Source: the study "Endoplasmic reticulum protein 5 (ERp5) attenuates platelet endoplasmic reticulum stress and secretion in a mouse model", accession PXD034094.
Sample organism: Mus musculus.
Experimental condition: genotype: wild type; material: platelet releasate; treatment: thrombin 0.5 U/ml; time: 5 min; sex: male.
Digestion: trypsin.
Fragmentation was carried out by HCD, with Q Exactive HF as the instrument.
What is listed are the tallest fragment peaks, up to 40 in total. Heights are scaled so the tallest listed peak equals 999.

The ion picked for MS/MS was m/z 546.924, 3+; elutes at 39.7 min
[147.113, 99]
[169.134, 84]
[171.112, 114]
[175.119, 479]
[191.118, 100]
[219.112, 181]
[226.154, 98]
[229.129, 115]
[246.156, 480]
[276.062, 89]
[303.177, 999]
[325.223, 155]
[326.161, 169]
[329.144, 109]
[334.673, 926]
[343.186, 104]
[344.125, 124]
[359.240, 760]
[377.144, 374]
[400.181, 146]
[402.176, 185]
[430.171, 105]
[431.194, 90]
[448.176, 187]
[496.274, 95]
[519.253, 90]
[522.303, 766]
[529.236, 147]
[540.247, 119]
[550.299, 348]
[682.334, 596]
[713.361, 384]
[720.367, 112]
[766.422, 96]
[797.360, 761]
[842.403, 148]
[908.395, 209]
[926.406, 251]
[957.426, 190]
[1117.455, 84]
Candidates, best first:
- KPVD[Dehydrated]QYEDC[Carbamidomethyl]YLAR | high, 85%
Chemical formula: C72H107N19O23S
Backbone bonds with an ion: 10 of 12
Protein: Serotransferrin (Tf, Q921I1)
Species: Mus musculus
Observed mass: 1637.750 Da
Ions assigned: y1 = 175.119, y2 = 246.156, y3 = 359.240, y4 = 522.303, y5 = 682.334, y6 = 797.360, y7 = 926.406, b2 = 226.154, b3 = 325.223, b5 = 550.299, b6 = 713.361, b7 = 842.403, b8 = 957.426, b9 = 1117.455, y2-17 = 229.129, y7-18 = 908.395, DC[Carbamidomethyl] internal = 276.062